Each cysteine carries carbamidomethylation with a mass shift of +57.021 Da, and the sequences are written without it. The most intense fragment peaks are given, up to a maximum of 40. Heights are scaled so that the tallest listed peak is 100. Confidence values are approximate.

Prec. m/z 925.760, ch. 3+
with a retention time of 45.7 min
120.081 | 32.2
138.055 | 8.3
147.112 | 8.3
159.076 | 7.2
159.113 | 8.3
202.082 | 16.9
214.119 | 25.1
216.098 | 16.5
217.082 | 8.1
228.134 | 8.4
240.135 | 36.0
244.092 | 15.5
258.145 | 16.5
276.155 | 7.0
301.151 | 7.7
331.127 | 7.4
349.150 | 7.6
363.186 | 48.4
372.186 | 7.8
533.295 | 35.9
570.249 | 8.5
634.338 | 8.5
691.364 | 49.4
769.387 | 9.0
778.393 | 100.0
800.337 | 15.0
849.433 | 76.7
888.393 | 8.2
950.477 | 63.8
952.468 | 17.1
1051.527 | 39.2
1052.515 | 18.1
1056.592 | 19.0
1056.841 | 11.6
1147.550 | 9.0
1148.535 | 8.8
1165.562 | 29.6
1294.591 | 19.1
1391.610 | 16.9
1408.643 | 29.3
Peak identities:
ion	m/z
immonium F	120.081
y1	147.112
b2	159.076
internal NS	202.082
internal VN	214.119
internal NT	216.098
internal SE	217.082
internal NI	228.134
b3-H2O	240.135
internal NE	244.092
b3	258.145
y2	276.155
internal SVN	301.151
internal NSE	331.127
internal SFN	349.150
y3	363.186
b4	372.186
y5	533.295
b6-H2O	570.249
y6	634.338
y7	691.364
y8	778.393
b8-H2O	800.337
y9	849.433
y10	950.477
y11	1051.527
y12-H2O	1147.550
y12-NH3	1148.535
y12	1165.562
y13	1294.591
y14-NH3	1391.610
y14	1408.643
Rank 1: ASVNSETESSFNINENTTASGTGLSEK at M+1
Conf.: fairly high, 85%
Competing matches: something else [very low, 15%]
Explained intensity: 89%; Cleavages seen: 16 of 26; Source protein: mRNA cap guanine-N(7) methyltransferase (RNMT, O43148); Protein positions: 20-46; Neutral mass: 2774.258 Da (M+1 peak); Order not fixed by the main ion series: A1-S2, S5-I13, G23-L24

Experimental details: The sample originates from Homo sapiens. Affinity or immunoprecipitation of ASK complexes from cell lysates, tryptic digestion, stable isotope-labelled peptide standards; size exclusion fractionation; LC-MS/MS on Q Exactive Plus with discovery and parallel reaction monitoring acquisition. Conditions of this sample: tag: HA. The sample was digested using trypsin. Precursors were fragmented using HCD.